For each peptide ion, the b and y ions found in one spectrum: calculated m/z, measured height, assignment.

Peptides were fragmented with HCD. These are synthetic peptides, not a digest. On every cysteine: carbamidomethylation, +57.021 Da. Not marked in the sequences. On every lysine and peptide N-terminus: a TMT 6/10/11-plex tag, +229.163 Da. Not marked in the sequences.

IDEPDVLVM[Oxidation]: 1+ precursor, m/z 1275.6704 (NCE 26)
343.254	7 <b1>
378.206	2 <y3>
458.281	25 <b2>
587.324	43 <b3>
684.377	3 <b4>
689.354	9 <y6>
799.404	59 <b5>
818.396	2 <y7>
898.472	53 <b6>
933.423	2 <y8>
1011.556	72 <b7>
1110.624	100 <b8>

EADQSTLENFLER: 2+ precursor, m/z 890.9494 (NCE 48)
175.119	88 <y1>
304.162	13 <y2>
359.213	62 <b1>
417.246	9 <y3>
430.250	24 <b2>
545.277	100 <b3>
564.314	7 <y4>
673.335	28 <b4>
678.357	14 <y5>
760.367	22 <b5>
807.400	3 <y6>
861.415	21 <b6>
974.499	5 <b7>
1021.531	2 <y8>
1103.542	5 <b8>
1108.563	2 <y9>
1217.585	3 <b9>
1236.622	4 <y10>

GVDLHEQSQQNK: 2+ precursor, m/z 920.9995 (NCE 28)
376.276	16 <y1>
386.260	19 <b2>
490.319	23 <y2>
501.287	100 <b3>
614.371	33 <b4>
618.377	14 <y3>
751.430	28 <b5>
833.468	23 <y5>
880.473	30 <b6>
961.526	37 <y6>
1008.531	19 <b7>
1090.569	16 <y7>
1227.628	28 <y8>
1340.712	58 <y9>
1455.739	12 <y10>

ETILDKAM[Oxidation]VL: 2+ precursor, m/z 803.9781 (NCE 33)
231.170	6 <y2>
359.213	56 <b1>
460.260	34 <b2>
573.345	34 <b3>
574.352	12 <y8(2+)>
579.860	34 <b6(2+)>
615.379	55 <b7(2+)>
686.429	19 <b4>
688.897	62 <b8(2+)>
738.431	77 <b9(2+)>
801.456	100 <b5>
806.501	37 <y5>
921.528	13 <y6>
1034.612	13 <y7>
1147.696	5 <y8>
1248.744	10 <y9>

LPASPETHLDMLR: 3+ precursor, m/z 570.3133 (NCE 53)
175.119	40 <y1>
288.203	4 <y2>
343.254	100 <b1>
392.710	1 <y6(2+)>
419.243	33 <y3>
440.307	13 <b2>
511.344	26 <b3>
534.270	11 <y4>
598.376	19 <b4>
647.354	12 <y5>
784.413	3 <y6>
824.472	2 <b6>
885.461	2 <y7>

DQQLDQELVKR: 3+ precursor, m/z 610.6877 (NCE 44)
175.119	90 <y1>
266.692	3 <y2(2+)>
316.226	5 <y3(2+)>
345.197	100 <b1>
372.768	18 <y4(2+)>
437.290	2 <y5(2+)>
473.256	60 <b2>
501.319	24 <y6(2+)>
532.377	6 <y2>
558.832	2 <y7(2+)>
601.314	64 <b3>
631.445	4 <y3>
679.404	1 <y9(2+)>
714.398	12 <b4>
744.529	5 <y4>
829.425	34 <b5>
873.572	3 <y5>
957.484	7 <b6>
1001.630	4 <y6>
1086.526	6 <b7>
1116.657	4 <y7>
1199.611	2 <b8>
1229.741	2 <y8>

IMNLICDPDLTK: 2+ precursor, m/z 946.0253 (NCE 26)
343.254	14 <b1>
590.407	29 <y3>
701.422	14 <b4>
802.487	100 <y5>
814.506	29 <b5>
1077.545	14 <y7>
1089.563	86 <b7>
1301.643	29 <b9>